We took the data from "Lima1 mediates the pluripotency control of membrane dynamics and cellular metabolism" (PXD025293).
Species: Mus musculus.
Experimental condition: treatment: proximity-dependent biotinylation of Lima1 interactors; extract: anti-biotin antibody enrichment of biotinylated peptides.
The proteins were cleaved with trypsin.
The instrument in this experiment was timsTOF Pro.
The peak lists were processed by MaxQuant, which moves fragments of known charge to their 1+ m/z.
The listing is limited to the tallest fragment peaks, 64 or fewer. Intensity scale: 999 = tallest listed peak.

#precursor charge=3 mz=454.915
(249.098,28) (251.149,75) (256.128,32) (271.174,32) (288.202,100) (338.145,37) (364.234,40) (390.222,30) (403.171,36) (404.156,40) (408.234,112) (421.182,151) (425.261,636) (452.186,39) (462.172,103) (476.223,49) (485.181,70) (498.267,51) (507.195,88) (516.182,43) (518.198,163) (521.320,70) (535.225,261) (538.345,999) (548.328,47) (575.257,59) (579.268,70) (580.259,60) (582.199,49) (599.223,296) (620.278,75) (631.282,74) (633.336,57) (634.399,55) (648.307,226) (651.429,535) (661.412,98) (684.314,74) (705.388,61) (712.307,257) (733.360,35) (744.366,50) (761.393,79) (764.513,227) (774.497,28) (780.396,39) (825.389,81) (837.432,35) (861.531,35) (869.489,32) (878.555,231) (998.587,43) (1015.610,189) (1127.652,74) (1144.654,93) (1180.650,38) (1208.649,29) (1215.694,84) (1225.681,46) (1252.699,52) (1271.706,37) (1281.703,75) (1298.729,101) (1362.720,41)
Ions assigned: 251.15 (int LH), 271.17 (y2-17), 288.20 (y2), 338.15 (int AEH), 364.23 (int LLH), 408.23 (y3-17), 421.18 (b4-64), 425.26 (y3), 452.19 (int AEHN), 485.18 (b4), 521.32 (y4-17), 535.23 (b5-64), 538.35 (y4), 582.20 (b5-17), 599.22 (b5), 634.40 (y5-17), 648.31 (b6-64), 651.43 (y5), 684.31 (a6), 712.31 (b6), 761.39 (b7-64), 764.51 (y6), 825.39 (b7), 861.53 (y7-17), 878.56 (y7), 998.59 (y8-17), 1015.61 (y8), 1144.65 (y9), 1215.69 (y10), 1362.72 (precursor)
Rank 1: M(ox)AEHNLLLHLR
Match probability: 0.99
Elemental formula: C59H99N19O16S
Share of listed intensity explained: 73%
Backbone bonds with an ion: 9 of 10
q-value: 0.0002
Species: Mus musculus
Measured neutral mass: 1361.723 Da